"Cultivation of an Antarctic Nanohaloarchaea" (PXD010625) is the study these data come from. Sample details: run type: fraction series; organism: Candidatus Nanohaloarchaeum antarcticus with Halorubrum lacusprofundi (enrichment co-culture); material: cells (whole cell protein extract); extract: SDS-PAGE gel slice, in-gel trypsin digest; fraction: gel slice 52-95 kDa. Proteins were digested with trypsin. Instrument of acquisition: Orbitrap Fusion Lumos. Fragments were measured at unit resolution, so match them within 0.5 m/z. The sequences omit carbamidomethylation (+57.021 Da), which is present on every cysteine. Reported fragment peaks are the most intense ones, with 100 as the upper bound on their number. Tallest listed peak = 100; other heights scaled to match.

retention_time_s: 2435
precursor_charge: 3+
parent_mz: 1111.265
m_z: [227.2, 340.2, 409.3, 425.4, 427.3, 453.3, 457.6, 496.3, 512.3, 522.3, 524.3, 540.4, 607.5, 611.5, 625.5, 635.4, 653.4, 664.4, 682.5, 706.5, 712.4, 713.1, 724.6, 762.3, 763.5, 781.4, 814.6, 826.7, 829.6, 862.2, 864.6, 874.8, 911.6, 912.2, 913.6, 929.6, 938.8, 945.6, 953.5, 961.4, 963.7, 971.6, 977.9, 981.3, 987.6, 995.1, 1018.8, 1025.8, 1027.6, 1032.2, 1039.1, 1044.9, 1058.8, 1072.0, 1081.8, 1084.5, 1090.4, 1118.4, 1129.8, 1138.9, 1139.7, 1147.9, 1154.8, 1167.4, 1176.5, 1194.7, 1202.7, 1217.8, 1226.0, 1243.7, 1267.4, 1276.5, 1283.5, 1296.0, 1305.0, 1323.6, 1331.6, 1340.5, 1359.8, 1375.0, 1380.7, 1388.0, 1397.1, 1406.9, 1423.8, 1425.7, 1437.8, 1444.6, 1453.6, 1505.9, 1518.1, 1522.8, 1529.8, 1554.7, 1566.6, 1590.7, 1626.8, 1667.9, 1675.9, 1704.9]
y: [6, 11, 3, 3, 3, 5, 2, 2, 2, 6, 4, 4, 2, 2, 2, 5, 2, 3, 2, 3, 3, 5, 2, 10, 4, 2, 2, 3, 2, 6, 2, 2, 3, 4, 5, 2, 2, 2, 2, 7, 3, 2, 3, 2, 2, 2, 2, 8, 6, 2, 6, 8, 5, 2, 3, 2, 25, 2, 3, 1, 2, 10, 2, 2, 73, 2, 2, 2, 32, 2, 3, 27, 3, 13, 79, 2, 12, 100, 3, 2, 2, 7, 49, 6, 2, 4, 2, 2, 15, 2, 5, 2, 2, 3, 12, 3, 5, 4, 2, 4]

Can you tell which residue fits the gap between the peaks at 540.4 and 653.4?
With a residue mass of 113.1, leucine or isoleucine (L/I) matches the gap of 113.0.

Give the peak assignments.
913.6 y8+, 1423.8 y14+, 712.4 y14++, 1522.8 y15+ +V, 762.3 y15++, 826.7 y16++ +E, 862.2 y17++ +A, 911.6 y18++ +V, 1025.8 y20++ +EV, 1090.4 y21++ +E, 1147.9 y22++ +D, 1176.5 y23++ +G, 1226.0 y24++ +V, 1276.5 y25++ +T, 1305.0 y26++ +G, 1340.5 y27++ +A, 1397.1 y28++ +L, 1453.6 y29++ +L, 1518.1 y30++ +E, 1566.6 y31++ +P, 427.3 b4+, 540.4 b5+ +L, 653.4 b6+ +L, 1406.9 y14-NH3+, 409.3 b4-H2O+, 522.3 b5-H2O+, 1296.0 y26-H2O++ or y26-NH3++, 1331.6 y27-H2O++ or y27-NH3++

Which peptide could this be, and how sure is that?
1. SLPELLAGTVGDEEVVAEVPLGGADRLAVTPTR, 99%

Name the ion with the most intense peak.
The peak at m/z 1340.5 is assigned to y27++, which represents the last 27 residues (AGTVGDEEVVAEVPLGGADRLAVTPTR), charge 2+.

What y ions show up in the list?
y8, y14, y15, y16, y17, y18, y20, y21, y22, y23, y24, y25, y26, y27, y28, y29, y30 and y31.

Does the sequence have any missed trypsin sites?
Total missed: 1 (after R26).